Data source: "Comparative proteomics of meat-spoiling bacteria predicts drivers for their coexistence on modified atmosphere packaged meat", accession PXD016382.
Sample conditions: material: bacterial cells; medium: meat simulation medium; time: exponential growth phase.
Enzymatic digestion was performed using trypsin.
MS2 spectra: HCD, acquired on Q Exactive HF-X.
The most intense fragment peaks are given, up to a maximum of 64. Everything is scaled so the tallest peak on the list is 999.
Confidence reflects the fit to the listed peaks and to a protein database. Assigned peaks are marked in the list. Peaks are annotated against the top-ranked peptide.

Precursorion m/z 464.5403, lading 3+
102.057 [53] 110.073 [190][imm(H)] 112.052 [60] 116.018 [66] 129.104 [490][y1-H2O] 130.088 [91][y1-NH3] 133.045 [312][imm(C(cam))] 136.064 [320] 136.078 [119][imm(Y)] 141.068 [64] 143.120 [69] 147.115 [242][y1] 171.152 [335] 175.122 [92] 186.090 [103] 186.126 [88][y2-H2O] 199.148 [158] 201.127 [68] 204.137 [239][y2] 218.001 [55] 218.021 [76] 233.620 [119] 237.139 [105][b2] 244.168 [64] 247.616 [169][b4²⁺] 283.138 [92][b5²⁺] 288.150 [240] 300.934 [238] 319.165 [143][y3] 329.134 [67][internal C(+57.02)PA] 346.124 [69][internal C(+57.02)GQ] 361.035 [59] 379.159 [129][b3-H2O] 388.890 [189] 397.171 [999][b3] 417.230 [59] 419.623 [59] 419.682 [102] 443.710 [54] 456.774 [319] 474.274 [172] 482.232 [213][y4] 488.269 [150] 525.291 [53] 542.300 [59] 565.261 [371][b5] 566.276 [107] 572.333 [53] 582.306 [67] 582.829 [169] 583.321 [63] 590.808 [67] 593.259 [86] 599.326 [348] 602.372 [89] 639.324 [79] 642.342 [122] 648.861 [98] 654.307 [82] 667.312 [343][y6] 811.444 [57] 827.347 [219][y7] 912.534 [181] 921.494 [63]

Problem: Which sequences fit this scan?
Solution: HVC(+57.02)PAC(+57.02)GQYDGK
Probability: 99%

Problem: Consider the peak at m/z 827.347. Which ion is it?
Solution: That peak, m/z 827.347, is y7: the last 7 residues (CGQYDGK), charge 1+.

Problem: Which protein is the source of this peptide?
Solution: Large ribosomal subunit protein bL32 (rpmF, A0A2R8A1C0, Carnobacterium divergens), residues 41 to 52 (shared; other genes: 1).

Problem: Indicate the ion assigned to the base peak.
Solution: Assignment for m/z 397.171: b3, i.e. the first 3 residues (HVC), charge 1+.

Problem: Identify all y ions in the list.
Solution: y1, y2, y3, y4, y6 and y7.